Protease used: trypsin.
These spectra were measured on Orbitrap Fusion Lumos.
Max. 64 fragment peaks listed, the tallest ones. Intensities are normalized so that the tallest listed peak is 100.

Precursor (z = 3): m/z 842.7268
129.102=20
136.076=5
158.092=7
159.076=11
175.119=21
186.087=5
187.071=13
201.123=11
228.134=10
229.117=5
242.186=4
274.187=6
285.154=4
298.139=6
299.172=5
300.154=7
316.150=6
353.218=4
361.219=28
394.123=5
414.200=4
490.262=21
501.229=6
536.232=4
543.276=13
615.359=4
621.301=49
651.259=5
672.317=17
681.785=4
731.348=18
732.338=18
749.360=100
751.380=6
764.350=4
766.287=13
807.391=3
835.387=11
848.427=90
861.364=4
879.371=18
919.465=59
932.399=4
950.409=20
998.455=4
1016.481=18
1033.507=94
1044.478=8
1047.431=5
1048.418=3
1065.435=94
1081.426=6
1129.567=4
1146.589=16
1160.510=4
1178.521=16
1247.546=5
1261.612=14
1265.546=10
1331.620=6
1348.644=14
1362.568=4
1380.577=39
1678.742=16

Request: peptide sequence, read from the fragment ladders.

Given a precursor m/z of 842.7268 and a charge of 3+, the neutral mass equals 2525.159 Da.

y series | from C-terminus | start H2O + H+ (19.018):
y1 175.119: +156.101 = R
y2 274.187: +99.068 = V
y3 361.219: +87.032 = S
y4 490.262: +129.043 = E
y5 621.301: +131.039 = M
y6 749.360: +128.059 = Q
y7 848.427: +99.067 = V
y8 919.465: +71.038 = A
y9 1033.507: +114.042 = N
y10 1146.589: +113.082 = L/I
y11 1261.612: +115.023 = D
y12 1348.644: +87.032 = S
The last y ion falls 1177.52 short of MH+, which corresponds to an open gap

b ladder as read from the N-terminus, with a proton (1.007) as the base:
b ion 187.071: +186.064 = a mass that would fit W, or A + D, or E + G
b ion 300.154: +113.083 = L/I
b ion 543.276: +243.122 = a mass that would fit D + K, or R + S
b ion 672.317: +129.041 = E
b ion 835.387: +163.070 = Y
b ion 950.409: +115.022 = D
b ion 1065.435: +115.026 = D
b ion 1178.521: +113.086 = L/I
b ion 1265.546: +87.025 = S
b ion 1380.577: +115.031 = D
b ion 1678.742: +298.165 = an open gap

Putting the steps together: {186.064}L{243.122}EYDDLSDLNAVQMESVR. This is not a full sequence. L = Leu or Ile.

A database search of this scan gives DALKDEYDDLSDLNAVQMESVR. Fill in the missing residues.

186.064 = DA (calculated 186.064)
243.122 = KD (calculated 243.122)
Peptide mass: 2525.159 Da (calculated).

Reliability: 99%
Labelled peaks: 175.119: y(1); 274.187: y(2); 361.219: y(3); 490.262: y(4); 621.301: y(5); 749.360: y(6); 848.427: y(7); 919.465: y(8); 1033.507: y(9); 1146.589: y(10); 1261.612: y(11); 1348.644: y(12); 187.071: b(2); 300.154: b(3); 543.276: b(5); 672.317: b(6); 835.387: b(7); 950.409: b(8); 1065.435: b(9); 1178.521: b(10); 1265.546: b(11); 1380.577: b(12); 1678.742: b(15); 158.092: y(1)-NH3; 731.348: y(6)-H2O; 732.338: y(6)-NH3; 1016.481: y(9)-NH3; 1129.567: y(10)-NH3; 1331.620: y(12)-NH3; 932.399: b(8)-H2O; 1047.431: b(9)-H2O; 1160.510: b(10)-H2O; 1247.546: b(11)-H2O; 1362.568: b(12)-H2O; 681.785: b(12)-H2O++; 159.076: a(2); 807.391: a(7); 186.087: int. NA; 201.123: int. LS; 228.134: int. LN; 229.117: int. DL; 242.186: int. LK; 285.154: int. NAV; 298.139: int. DLS-H2O; 299.172: int. LNA; 316.150: int. DLS; 394.123: int. YDD; 414.200: int. DLNA; 536.232: int. KDEY; 136.076: imm Y